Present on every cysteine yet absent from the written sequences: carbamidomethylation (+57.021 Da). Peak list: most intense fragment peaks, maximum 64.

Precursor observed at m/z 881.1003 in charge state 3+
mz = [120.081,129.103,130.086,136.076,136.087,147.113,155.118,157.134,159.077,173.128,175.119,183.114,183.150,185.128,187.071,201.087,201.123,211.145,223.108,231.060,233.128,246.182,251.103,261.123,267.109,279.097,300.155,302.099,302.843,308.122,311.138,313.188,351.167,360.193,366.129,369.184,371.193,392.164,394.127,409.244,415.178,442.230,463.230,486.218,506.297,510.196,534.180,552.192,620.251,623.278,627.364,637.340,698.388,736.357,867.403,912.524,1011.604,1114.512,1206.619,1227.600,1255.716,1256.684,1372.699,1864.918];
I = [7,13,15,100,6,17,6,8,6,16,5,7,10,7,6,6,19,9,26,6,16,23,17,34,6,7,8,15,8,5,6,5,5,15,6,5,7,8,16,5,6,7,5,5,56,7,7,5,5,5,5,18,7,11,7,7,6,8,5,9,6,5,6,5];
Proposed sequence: LSYDDALASGYIHEQDLIMPYVK
Probability: 90%
Monoisotopic mass: 2640.2782 Da | Precursor error: +0.3 ppm | Backbone bonds with an ion: 7 of 22 | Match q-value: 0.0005 | Protein match: Phosphoglucomutase (pgm, B4ESN8) | Location: 191-213 | Protein's organism: Proteus mirabilis | Observed mass: 2640.279 Da | Order not shown by the fragments: L1-S2, Y3-I12, H13-I18
Peak assignments:
147.113 y1
246.182 y2
409.244 y3
506.297 y4
637.340 y5
1372.699 y11
201.123 b2
129.103 y1-H2O
130.086 y1-NH3
183.114 b2-H2O
173.128 a2
300.155 int(DAL)
302.099 int(DDA)
308.122 int(SGY)
360.193 int(PYV)
366.129 int(SYD)
371.193 int(DALA)
392.164 int(MPY)
394.127 int(YDD)
486.218 int(EQDL)
510.196 int(HEQD)
136.076 imm Y

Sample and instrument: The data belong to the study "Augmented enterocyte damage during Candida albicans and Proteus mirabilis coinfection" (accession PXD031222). The study covers Candida albicans and Proteus mirabilis HI4320. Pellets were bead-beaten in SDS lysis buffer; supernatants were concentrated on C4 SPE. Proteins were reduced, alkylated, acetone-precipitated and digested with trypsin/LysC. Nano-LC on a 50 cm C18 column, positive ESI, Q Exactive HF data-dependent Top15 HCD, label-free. Experimental condition: strain: HI4320; medium: KBM cell culture medium; treatment: none (unconditioned medium); time: 5 h. Digestion was done with trypsin. Note that the instrument was Q Exactive HF.